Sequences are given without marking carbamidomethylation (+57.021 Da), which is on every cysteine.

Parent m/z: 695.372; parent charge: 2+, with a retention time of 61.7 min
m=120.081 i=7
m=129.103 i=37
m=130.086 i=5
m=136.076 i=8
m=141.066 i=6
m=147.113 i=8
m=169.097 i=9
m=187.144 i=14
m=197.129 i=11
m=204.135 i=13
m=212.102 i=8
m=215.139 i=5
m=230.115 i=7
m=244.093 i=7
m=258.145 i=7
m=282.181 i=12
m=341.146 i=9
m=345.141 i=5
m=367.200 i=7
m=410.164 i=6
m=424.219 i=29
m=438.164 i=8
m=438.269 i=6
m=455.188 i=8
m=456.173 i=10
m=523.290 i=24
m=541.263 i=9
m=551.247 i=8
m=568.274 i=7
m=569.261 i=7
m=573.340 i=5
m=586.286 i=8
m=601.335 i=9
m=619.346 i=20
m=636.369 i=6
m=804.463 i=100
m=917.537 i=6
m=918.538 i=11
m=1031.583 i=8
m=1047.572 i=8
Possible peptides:
1) AGTENIPAIVGYGK: 99%
Bonds covered: 10 of 13
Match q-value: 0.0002
Protein's organism: Clostridioides difficile
Stretches of unproven order: A1-T3, P7-A8
Peaks accounted for: [(129.103, "y1-H2O+"), (130.086, "y1-NH3+"), (136.076, "Y immonium"), (147.113, "y1+"), (169.097, "internal PA"), (204.135, "y2+"), (212.102, "b3-H2O+"), (230.115, "b3+"), (244.093, "internal EN"), (282.181, "internal IPA"), (341.146, "b4-H2O+"), (345.141, "internal TEN"), (367.200, "y3+"), (424.219, "y4+"), (438.269, "internal PAIVG"), (455.188, "b5-H2O+"), (456.173, "b5-NH3+"), (523.290, "y5+"), (568.274, "b6-H2O+"), (569.261, "b6-NH3+"), (586.286, "b6+"), (601.335, "internal PAIVGY"), (619.346, "y6-NH3+"), (636.369, "y6+"), (804.463, "y8+"), (917.537, "y9+"), (1031.583, "y10+")]

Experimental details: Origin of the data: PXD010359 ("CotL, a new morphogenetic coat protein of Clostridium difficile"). Species sampled: Clostridioides difficile 630. The sample: strain: 630; material: spores; extract: total spore proteins, urea 8 M. The proteins were cleaved with trypsin. Mass spectrometer Q Exactive HF, fragmentation HCD.